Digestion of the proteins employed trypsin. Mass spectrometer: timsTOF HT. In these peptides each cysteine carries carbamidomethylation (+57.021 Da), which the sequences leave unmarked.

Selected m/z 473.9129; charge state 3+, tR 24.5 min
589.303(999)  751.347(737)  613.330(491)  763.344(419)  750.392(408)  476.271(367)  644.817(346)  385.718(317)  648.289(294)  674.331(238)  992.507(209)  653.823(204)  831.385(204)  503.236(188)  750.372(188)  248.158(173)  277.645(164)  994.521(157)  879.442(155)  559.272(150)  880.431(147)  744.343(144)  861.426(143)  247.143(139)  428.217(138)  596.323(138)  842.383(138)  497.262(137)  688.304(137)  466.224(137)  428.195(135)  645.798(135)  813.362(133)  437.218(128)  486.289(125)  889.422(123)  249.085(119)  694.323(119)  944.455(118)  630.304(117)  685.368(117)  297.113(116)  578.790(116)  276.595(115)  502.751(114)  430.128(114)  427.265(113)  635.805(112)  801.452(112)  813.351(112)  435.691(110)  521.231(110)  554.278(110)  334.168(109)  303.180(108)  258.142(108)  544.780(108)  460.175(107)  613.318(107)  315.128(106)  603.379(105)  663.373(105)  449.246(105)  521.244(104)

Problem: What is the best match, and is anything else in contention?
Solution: LEANIEHHLDTK
Posterior probability: 0.99

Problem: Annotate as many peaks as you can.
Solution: 248.158 [y2] | 315.128 [internal EAN] | 428.217 [b4] | 476.271 [y4] | 503.236 [internal HHLD] | 544.780 [y9-H2O++] | 589.303 [y10++] | 613.330 [y5] | 644.817 [y11-H2O++] | 653.823 [y11++] | 750.392 [y6] | 861.426 [y7-H2O] | 879.442 [y7] | 944.455 [b8] | 992.507 [y8]

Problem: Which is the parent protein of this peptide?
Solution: Uncharacterized protein (NEF87_001340, A0ABY6HNH3), residues 213 to 224.

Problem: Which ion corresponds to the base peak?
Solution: m/z 589.303: y10++, the last 10 residues (ANIEHHLDTK), charge 2+.

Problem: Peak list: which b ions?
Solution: b4 and b8.

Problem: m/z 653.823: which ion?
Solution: It is y11++ at m/z 653.823: the last 11 residues (EANIEHHLDTK), charge 2+.